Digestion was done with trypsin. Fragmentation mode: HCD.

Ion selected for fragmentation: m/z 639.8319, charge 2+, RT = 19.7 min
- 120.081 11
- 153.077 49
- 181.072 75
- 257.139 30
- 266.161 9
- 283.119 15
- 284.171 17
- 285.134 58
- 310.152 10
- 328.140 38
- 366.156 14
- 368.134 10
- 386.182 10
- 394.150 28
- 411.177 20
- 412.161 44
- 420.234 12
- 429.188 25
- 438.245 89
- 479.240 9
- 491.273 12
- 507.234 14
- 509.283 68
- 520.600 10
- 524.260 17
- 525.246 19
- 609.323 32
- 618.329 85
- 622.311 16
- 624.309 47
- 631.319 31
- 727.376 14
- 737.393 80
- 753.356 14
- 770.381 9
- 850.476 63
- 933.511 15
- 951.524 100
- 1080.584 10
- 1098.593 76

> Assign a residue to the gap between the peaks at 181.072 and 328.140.
The difference is 147.068, which corresponds to phenylalanine (F), residue mass 147.068.

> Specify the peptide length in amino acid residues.
The peptide has 11 residues.

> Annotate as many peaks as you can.
284.171 = y2 +HK, 438.245 = y4 +PG, 509.283 = y5 +A, 624.309 = y6 +D, 737.393 = y7 +L, 850.476 = y8 +I, 951.524 = y9 +T, 1098.593 = y10 +F, 181.072 = b1 +(+43.01)-H, 328.140 = b2 +F, 429.188 = b3 +T, 770.381 = b6 +ILD, 266.161 = y2-H2O, 420.234 = y4-H2O, 933.511 = y9-H2O, 1080.584 = y10-H2O, 411.177 = b3-H2O, 524.260 = b4-H2O, 153.077 = a1, 631.319 = parent-NH3(2+), 120.081 = imm. F

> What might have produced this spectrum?
  (+43.01)-HFTILDAPGHK [secure]

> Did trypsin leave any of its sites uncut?
Missed sites: 0.